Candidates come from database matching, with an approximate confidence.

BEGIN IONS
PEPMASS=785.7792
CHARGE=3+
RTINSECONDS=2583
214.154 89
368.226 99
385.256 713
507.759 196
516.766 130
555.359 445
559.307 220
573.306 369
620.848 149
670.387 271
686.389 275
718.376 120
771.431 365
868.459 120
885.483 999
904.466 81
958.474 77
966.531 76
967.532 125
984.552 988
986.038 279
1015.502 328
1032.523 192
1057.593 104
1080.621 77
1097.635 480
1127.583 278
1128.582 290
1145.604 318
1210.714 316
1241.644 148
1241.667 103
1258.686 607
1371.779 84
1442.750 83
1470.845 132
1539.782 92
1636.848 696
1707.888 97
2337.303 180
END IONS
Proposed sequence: QITNHPGVQGIIIVNTDGIPIR (0.90)
Chemical formula: C104H175N31O31 | Monoisotopic mass: 2354.3070 Da | Mass error: +3.7 ppm | Intensity explained: 84% | Organism: Trypanosoma brucei | Observed mass: 2354.316 Da | Residues whose order the peaks leave open: Q1-I2, T3-G10, G18-I19, P20-R22
Annotated peaks: 885.483 = y8; 984.552 = y9; 385.256 = y3; 1258.686 = b12; 1097.635 = y10; 555.359 = y5; 573.306 = b11++; 771.431 = y7; 1015.502 = b10-NH3; 1145.604 = b11; 1210.714 = y11; 1128.582 = b11-NH3; 986.038 = b19++; 1127.583 = b11-H2O; 686.389 = b13++; 670.387 = y6; 507.759 = b10-H2O++; 1032.523 = b10; 620.848 = b12-H2O++; 1470.845 = b14; 516.766 = b10++; 967.532 = y9-NH3; 868.459 = y8-NH3; 1057.593 = y20++; 1241.667 = b12-NH3; 368.226 = y3-NH3; 214.154 = a2; 1371.779 = b13; 1080.621 = y10-NH3; 958.474 = b9-NH3; 966.531 = y9-H2O

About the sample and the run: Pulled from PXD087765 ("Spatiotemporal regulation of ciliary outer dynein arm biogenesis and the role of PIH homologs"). Sample: Trypanosoma brucei. YFP-IC1 captured on GFP-Trap beads (BioID2 baits on streptavidin beads); on-bead TCEP reduction, MMTS alkylation, overnight trypsin digestion, desalting; LC-MS/MS on TripleTOF 5600. Conditions of this sample: genotype: PIH1D1 RNAi knockdown. The proteins were cleaved with trypsin. Instrument of acquisition: TripleTOF 5600.